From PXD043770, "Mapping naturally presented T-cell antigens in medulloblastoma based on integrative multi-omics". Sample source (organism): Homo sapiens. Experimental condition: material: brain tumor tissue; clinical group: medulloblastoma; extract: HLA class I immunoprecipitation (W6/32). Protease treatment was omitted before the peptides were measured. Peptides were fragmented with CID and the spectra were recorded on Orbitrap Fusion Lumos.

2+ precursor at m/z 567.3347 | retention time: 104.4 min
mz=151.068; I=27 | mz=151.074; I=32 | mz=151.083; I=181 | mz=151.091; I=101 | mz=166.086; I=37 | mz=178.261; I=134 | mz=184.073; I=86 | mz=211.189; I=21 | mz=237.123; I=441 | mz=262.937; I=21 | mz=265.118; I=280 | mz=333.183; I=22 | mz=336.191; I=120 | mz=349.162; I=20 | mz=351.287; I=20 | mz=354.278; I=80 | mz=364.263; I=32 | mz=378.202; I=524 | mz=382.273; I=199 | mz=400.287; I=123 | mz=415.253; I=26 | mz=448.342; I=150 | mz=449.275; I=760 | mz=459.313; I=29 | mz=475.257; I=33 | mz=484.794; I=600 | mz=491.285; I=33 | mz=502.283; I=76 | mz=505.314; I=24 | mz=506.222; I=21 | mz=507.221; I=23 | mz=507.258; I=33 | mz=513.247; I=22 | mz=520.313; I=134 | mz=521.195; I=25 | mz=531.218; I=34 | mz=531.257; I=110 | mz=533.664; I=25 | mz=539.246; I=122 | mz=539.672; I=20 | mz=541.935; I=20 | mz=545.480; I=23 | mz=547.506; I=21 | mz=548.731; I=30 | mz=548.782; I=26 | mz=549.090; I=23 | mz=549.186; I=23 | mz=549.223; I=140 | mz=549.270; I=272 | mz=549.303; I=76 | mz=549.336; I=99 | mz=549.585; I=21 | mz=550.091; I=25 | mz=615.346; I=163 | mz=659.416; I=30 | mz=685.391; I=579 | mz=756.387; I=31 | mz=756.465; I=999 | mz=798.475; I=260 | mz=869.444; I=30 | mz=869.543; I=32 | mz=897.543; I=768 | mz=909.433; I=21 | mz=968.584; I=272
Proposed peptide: TYIPPLLVAF, probability 99%
Formula: C58H88N10O13 | Theoretical neutral mass: 1132.6532 Da | Precursor error: +1.4 ppm | Explained intensity: 58% | Backbone bonds with an ion: 7 of 9 | Order not fixed by the main ion series: T1-Y2, P5-L6
Fragment matches:
m/z 166.086: y1
m/z 237.123: y2
m/z 265.118: b2
m/z 336.191: y3
m/z 378.202: b3
m/z 449.275: y4
m/z 475.257: b4
m/z 659.416: y6
m/z 685.391: b6
m/z 756.465: y7
m/z 798.475: b7
m/z 869.543: y8
m/z 897.543: b8
m/z 968.584: b9